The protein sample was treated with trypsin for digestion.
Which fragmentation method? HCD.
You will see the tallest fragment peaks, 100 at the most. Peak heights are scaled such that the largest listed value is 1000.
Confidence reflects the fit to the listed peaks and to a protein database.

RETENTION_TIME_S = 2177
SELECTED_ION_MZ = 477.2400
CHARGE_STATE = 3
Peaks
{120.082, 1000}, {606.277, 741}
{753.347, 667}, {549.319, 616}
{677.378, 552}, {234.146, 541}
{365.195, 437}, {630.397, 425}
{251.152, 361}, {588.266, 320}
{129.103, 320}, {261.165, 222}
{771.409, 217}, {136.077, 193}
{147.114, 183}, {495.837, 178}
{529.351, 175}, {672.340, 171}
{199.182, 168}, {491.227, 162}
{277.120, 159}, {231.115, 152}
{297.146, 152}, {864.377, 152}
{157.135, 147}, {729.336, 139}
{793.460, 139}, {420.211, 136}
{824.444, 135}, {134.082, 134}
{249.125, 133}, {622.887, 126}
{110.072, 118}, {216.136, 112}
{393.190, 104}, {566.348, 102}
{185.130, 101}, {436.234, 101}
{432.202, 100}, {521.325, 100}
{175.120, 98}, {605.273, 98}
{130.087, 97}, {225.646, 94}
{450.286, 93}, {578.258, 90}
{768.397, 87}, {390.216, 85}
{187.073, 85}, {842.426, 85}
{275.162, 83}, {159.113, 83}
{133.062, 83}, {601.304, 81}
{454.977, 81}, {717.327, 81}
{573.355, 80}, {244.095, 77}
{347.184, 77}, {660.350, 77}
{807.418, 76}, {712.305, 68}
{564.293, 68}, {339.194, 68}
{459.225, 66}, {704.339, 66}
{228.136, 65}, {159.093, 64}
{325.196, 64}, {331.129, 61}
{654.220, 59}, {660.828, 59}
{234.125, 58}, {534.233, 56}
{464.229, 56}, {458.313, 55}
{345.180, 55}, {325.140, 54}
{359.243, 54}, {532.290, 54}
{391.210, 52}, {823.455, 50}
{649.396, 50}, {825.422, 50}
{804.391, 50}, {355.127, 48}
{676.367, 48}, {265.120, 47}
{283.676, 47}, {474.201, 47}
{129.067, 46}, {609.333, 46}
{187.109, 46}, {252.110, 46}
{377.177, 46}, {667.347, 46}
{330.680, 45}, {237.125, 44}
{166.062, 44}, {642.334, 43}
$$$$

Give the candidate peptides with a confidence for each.
LHNLAQFEGGESK (high, 99%)

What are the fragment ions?
imm F 120.082 | y(6) 606.277 | y(7) 753.347 | b(5) 549.319 | b(6) 677.378 | y(2) 234.146 | b(3) 365.195 | b(2) 251.152 | y(6)-H2O 588.266 | y(1)-H2O 129.103 | y(1) 147.114 | internal FE 277.120 | y(8)-NH3 864.377 | internal LA-CO 157.135 | y(4) 420.211 | b(7) 824.444 | internal FE-CO 249.125 | imm H 110.072 | y(2)-H2O 216.136 | internal LA 185.130 | internal HNLA 436.234 | y(8)-H2O^2 432.202 | a(5) 521.325 | y(1)-NH3 130.087 | internal EG 187.073 | b(5)^2 275.162 | internal EGG 244.095 | b(3)-H2O 347.184 | b(6)-NH3 660.350 | b(7)-NH3 807.418 | b(6)^2 339.194 | y(5)-H2O 459.225 | internal NL 228.136 | internal GGES 331.129 | y(3)-H2O 345.180 | b(5)-NH3 532.290 | internal HN 252.110 | y(7)^2 377.177 | b(6)-NH3^2 330.680

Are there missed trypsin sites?
No.

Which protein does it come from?
Transformation/transcription domain-associated protein (TRRAP, Q9Y4A5), residues 3822 to 3834.

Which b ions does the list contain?
b2, b3, b5, b6 and b7.